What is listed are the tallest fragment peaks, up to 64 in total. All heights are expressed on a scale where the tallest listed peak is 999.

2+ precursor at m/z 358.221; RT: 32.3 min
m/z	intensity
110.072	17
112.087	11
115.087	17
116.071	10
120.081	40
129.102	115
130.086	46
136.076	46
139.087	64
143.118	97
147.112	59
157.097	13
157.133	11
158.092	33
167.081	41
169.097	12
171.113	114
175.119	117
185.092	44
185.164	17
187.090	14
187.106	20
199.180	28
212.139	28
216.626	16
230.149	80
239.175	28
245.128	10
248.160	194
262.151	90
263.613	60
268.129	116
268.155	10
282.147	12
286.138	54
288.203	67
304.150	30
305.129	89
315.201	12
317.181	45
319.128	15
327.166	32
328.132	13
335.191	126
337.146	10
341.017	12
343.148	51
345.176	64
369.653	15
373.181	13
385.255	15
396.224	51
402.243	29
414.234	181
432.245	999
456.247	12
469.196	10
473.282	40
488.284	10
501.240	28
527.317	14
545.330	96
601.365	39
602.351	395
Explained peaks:
129.102	y1-H2O
130.086	y1-NH3
143.118	a2
147.112	y1
157.097	int(PS-CO)
167.081	int(PS-H2O)
171.113	b2
185.092	int(PS)
216.626	y4 2+
230.149	y2-H2O
248.160	y2
268.129	int(PST-H2O)
286.138	int(PST)
317.181	y3-H2O
335.191	y3
414.234	y4-H2O
432.245	y4
527.317	y5-H2O
545.330	y5
602.351	y6
Proposed sequence: IGIPSTK
P(correct): 99%
Elemental formula: C32H58N8O10; Explained intensity: 68%; From protein: Endoribonuclease Dicer (DICER1, Q9UPY3); Location: 907-913; Taxon: Homo sapiens

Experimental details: The sample was prepared from Homo sapiens. The sample was digested using trypsin. Fragmented by HCD.